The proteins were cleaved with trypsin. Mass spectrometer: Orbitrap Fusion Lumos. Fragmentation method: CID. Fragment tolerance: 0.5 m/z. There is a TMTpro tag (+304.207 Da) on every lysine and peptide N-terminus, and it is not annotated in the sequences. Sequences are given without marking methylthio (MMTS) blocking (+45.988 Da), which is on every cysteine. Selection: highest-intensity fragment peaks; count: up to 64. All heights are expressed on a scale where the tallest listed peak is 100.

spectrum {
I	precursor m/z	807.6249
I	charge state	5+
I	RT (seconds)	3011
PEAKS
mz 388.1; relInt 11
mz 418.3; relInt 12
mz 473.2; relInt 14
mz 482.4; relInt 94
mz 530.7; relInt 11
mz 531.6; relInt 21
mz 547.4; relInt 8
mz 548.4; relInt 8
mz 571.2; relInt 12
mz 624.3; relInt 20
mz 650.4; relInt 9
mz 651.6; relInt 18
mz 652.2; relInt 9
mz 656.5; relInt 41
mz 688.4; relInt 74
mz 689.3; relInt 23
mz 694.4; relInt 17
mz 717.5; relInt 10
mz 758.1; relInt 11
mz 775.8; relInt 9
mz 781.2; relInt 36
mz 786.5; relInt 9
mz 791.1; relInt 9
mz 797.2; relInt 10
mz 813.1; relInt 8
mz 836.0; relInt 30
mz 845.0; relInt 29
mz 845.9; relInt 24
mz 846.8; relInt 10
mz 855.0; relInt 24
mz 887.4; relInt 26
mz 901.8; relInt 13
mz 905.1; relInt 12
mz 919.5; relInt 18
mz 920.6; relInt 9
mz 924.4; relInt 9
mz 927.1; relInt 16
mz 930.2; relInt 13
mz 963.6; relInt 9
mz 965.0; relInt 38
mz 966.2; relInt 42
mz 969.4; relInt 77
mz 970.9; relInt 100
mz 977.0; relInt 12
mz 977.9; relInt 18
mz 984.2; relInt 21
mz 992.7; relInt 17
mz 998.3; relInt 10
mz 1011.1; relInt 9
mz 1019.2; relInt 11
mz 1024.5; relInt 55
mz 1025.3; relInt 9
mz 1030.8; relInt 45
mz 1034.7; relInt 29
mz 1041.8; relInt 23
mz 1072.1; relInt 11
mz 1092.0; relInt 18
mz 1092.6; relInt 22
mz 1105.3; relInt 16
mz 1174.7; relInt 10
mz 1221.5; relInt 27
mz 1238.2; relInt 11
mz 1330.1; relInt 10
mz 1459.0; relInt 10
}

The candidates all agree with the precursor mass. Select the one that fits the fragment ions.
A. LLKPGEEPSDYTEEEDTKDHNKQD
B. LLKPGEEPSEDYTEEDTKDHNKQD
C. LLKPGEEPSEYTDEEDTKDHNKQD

Answer: C

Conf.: 0.99
Assignments: b1 418.3, b3(2+) 482.4, y6(2+) or b4(2+) 530.7, b7(2+) 688.4, y3 694.4, b10(2+) 845.0, y16(3+) or y9(2+) 855.0, y17(3+) 887.4, y10(2+) 919.5, b3 963.6, b12(2+) 977.0, y11(2+) 984.2, y21(3+) 1024.5, b19(3+) 1030.8, b13(2+) 1034.7, y12(2+) 1041.8, y13(2+) 1092.0, b16(2+) 1221.5, y15(2+) 1238.2, y17(2+) 1330.1